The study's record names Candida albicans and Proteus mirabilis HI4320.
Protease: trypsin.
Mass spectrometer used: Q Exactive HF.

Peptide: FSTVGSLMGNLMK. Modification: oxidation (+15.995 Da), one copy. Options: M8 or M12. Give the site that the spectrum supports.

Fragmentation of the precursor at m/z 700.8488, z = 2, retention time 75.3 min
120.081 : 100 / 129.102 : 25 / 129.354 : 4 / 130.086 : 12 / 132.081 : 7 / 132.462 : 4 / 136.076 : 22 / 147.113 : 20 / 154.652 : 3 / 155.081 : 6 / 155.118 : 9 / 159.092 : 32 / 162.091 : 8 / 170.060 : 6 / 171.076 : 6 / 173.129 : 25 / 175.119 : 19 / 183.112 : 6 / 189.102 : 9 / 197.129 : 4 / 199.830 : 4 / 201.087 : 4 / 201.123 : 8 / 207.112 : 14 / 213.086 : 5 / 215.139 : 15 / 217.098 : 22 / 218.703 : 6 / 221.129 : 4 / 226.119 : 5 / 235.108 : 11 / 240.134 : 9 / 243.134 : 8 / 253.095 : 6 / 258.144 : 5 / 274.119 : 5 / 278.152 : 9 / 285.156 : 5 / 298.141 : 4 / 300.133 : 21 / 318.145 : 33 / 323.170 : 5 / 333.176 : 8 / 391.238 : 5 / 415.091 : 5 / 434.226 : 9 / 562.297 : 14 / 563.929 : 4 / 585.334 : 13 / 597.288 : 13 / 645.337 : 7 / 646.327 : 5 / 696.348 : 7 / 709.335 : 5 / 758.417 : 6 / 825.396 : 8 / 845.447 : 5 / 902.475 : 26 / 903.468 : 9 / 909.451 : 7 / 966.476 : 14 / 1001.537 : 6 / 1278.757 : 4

The modification is placed on M8, which gives FSTVGSLM[Oxidation]GNLMK. Judged by y2 at 278.152, y3 at 391.238 and y5 at 562.297, the fit is to M8 and not to M12.

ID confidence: high
Assignments: 120.081 = immonium F, 129.102 = y1-H2O, 130.086 = y1-NH3, 147.113 = y1, 207.112 = a2, 217.098 = b2-H2O, 235.108 = b2, 240.134 = int TVG-H2O, 258.144 = int TVG, 278.152 = y2, 285.156 = int GNL, 318.145 = b3-H2O, 391.238 = y3, 562.297 = y5, 645.337 = y6-CH4SO, 709.335 = y6, 758.417 = y7-CH4SO, 902.475 = y9-CH4SO, 909.451 = y8, 966.476 = y9, 1001.537 = y10-CH4SO
Apparently also in the isolation window: IEWM[Oxidation]EVYTGEK, 2+, precursor 700.82. Ions: 243.134 = b2, 333.176 = y3, 434.226 = y4, 597.288 = y5, 825.396 = y7